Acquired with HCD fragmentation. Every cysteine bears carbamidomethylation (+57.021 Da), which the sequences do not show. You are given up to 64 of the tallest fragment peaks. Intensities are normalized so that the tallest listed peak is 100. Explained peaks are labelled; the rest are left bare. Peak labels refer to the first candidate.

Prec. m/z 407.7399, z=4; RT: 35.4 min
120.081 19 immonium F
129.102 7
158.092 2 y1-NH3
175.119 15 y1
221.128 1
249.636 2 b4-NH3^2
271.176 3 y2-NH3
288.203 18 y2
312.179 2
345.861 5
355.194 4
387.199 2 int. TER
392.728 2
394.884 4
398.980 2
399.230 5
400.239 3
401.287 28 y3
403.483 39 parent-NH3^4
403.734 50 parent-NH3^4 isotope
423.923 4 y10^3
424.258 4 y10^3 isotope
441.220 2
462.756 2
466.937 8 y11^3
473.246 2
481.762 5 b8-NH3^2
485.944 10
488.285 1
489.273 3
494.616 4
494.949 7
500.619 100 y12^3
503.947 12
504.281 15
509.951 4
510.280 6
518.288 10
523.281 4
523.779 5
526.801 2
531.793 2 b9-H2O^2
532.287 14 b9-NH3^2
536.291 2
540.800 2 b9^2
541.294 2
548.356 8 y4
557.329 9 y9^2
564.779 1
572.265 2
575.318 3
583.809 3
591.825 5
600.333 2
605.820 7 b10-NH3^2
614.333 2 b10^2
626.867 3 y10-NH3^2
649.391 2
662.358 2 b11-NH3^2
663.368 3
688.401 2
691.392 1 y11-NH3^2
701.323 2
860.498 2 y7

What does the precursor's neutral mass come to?
A neutral mass of 1626.930 Da follows from (m/z − 1.00728) × 4.

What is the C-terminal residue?
Arginine, symbol R.

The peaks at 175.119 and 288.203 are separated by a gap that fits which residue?
The gap equals 113.084 and corresponds to leucine or isoleucine (L/I), which has a residue mass of 113.084.

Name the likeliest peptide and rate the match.
KTERPRPNTFIIR
P(correct): 0.99
Next best: -

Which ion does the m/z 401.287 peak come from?
m/z 401.287 corresponds to y3, i.e. the last 3 residues (IIR), charge 1+.